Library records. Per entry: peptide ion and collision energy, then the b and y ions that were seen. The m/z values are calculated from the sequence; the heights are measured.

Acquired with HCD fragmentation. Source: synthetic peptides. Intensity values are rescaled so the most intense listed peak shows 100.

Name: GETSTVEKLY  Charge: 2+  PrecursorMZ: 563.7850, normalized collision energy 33
182.081 75 y_1
187.071 100 b_2
288.119 32 b_3
295.165 26 y_2
326.189 5 y_5(2+)
375.151 3 b_4
376.713 3 y_6(2+)
420.229 3 y_7(2+)
423.260 51 y_3
476.199 3 b_5
552.303 63 y_4
575.267 4 b_6
651.371 42 y_5
704.310 5 b_7
752.419 47 y_6
832.405 5 b_8
839.451 33 y_7
940.499 27 y_8
945.489 24 b_9

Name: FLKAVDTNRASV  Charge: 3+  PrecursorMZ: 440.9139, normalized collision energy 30
118.086 100 y_1
205.118 28 y_2
261.160 29 b_2
337.697 19 b_6(2+)
432.257 37 y_4
460.292 33 b_4
523.293 21 b_9(2+)
530.791 36 y_10(2+)
546.299 86 y_5
558.812 23 b_10(2+)
559.360 14 b_5
602.328 17 b_11(2+)
647.347 67 y_6
674.387 20 b_6
762.374 46 y_7
861.442 27 y_8
932.480 38 y_9

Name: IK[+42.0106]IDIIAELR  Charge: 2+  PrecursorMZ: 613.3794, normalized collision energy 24
175.119 2 y_1
284.197 82 b_2
288.203 6 y_2
397.281 18 b_3
417.246 4 y_3
488.283 11 y_4
512.308 9 b_4
556.837 20 y_9(2+)
601.367 17 y_5
625.392 9 b_5
714.451 7 y_6
738.476 2 b_6
829.478 44 y_7
938.556 1 b_8
942.562 100 y_8
1112.667 4 y_9

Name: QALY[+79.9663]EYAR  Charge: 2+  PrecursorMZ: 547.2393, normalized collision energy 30
175.119 18 y_1
200.103 8 b_2
246.156 15 y_2
313.187 4 b_3
409.219 31 y_3
447.691 82 y_6(2+)
781.292 100 y_5
894.376 54 y_6
965.413 13 y_7

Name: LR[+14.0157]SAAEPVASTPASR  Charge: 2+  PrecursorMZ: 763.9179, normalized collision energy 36
175.119 20 y_1
284.208 3 b_2
370.208 14 b_7(2+)
371.240 4 b_3
419.743 5 b_8(2+)
430.241 10 y_4
455.261 5 b_9(2+)
618.321 5 y_6
642.357 29 b_6
689.358 5 y_7
838.478 4 b_8
885.479 100 y_9
909.515 4 b_9
996.547 15 b_10
1014.521 15 y_10
1085.559 12 y_11
1097.595 15 b_11
1156.596 13 y_12
1243.628 45 y_13

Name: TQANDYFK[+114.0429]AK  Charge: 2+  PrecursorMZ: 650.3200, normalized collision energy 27
147.113 5 y_1
218.150 9 y_2
230.114 61 b_2
301.151 15 b_3
415.194 3 b_4
460.288 13 y_3
530.221 4 b_5
535.767 2 y_8(2+)
599.796 4 y_9(2+)
607.356 17 y_4
693.284 1 b_6
770.420 17 y_5
840.352 1 b_7
885.446 17 y_6
999.489 34 y_7
1070.526 100 y_8
1082.490 2 b_8
1153.527 1 b_9

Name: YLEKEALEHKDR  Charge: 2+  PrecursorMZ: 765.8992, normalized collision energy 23
175.119 50 y_1
563.304 50 y_9(2+)
627.826 100 y_10(2+)
868.464 50 y_7
997.506 50 y_8

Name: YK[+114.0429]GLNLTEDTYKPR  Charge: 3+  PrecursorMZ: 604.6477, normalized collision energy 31
136.074 61 imm. Y
175.119 9 y_1
272.172 50 y_2
282.169 4 y_4(2+)
332.692 18 y_5(2+)
345.682 5 b_5(2+)
390.206 16 y_6(2+)
400.267 29 y_3
402.224 4 b_6(2+)
406.208 21 b_2
452.748 10 b_7(2+)
454.727 15 y_7(2+)
463.230 6 b_3
505.251 26 y_8(2+)
561.793 16 y_9(2+)
563.330 42 y_4
574.783 2 b_9(2+)
576.314 12 b_4
618.815 22 y_10(2+)
625.307 2 b_10(2+)
664.378 51 y_5
675.357 12 y_11(2+)
690.357 48 b_5
703.867 100 y_12(2+)
779.405 68 y_6
803.441 33 b_6
824.936 19 y_13(2+)
904.489 6 b_7
908.447 80 y_7
1009.495 62 y_8
1033.531 2 b_8
1122.579 10 y_9
1148.558 3 b_9
1236.622 4 y_10

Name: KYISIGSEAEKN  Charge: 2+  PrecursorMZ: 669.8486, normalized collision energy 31
133.061 15 y_1
261.156 67 y_2
292.166 33 b_2
390.198 18 y_3
405.250 52 b_3
461.235 21 y_4
475.253 3 b_9(2+)
492.282 18 b_4
590.278 9 y_5
605.366 33 b_5
662.387 9 b_6
677.310 12 y_6
734.332 76 y_7
749.419 9 b_7
847.416 30 y_8
878.462 24 b_8
934.448 100 y_9
949.499 30 b_9
1047.532 79 y_10
1078.542 70 b_10
1206.636 6 b_11
1210.595 45 y_11

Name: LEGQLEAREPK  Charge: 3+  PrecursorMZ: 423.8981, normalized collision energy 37
147.113 32 y_1
243.134 36 b_2
244.166 100 y_2
300.155 2 b_3
300.677 6 y_5(2+)
373.208 3 y_3
421.740 14 y_7(2+)
428.214 4 b_4
485.769 2 y_8(2+)
514.280 12 y_9(2+)
529.309 16 y_4
578.801 4 y_10(2+)
600.346 94 y_5
729.389 96 y_6
741.378 1 b_7
842.473 77 y_7
970.532 2 y_8
1027.553 3 y_9

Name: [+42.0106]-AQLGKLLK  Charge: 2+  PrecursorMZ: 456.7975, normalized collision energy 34
147.113 45 y_1
242.114 100 b_2
260.197 23 y_2
279.702 2 y_5(2+)
327.203 4 b_6(2+)
336.244 5 y_6(2+)
355.198 16 b_3
373.281 24 y_3
400.274 7 y_7(2+)
412.219 12 b_4
501.376 7 y_4
558.397 83 y_5
653.398 19 b_6
671.481 63 y_6
766.482 4 b_7
799.540 7 y_7

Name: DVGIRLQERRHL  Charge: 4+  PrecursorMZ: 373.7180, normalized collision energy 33
132.102 6 y_1
215.103 4 b_2
269.161 4 y_2
291.185 5 y_4(2+)
369.888 5 y_8(3+)
407.583 4 y_9(3+)
419.736 3 y_6(2+)
426.590 100 y_10(3+)
459.613 7 y_11(3+)
476.278 6 y_7(2+)

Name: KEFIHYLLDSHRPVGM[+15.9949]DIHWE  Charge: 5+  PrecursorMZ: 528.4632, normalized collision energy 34
148.060 83 y_1
258.145 14 b_2
328.182 55 b_5(2+)
334.140 93 y_2
405.213 14 b_3
409.713 38 b_6(2+)
464.887 21 y_11(3+)
466.255 38 b_7(2+)
471.199 59 y_3
493.898 100 y_12(3+)
513.940 10 b_12(3+)
518.297 31 b_4
522.797 14 b_8(2+)
546.291 3 b_13(3+)
569.935 7 y_14(3+)
579.314 14 b_14(3+)
580.311 45 b_9(2+)
584.283 28 y_4
598.321 31 b_15(3+)
607.630 7 y_15(3+)
628.298 21 y_10(2+)
647.333 7 b_16(3+)
655.356 38 b_5
661.984 14 y_16(3+)
685.675 31 b_17(3+)
692.356 7 b_11(2+)
696.828 14 y_11(2+)
699.310 31 y_5
707.671 7 y_17(3+)
723.370 3 b_18(3+)
740.344 10 y_12(2+)
745.365 7 y_18(3+)
770.407 7 b_12(2+)
797.857 14 y_13(2+)
818.420 14 b_6
818.933 7 b_13(2+)
854.399 7 y_14(2+)
910.941 3 y_15(2+)
1028.010 7 b_17(2+)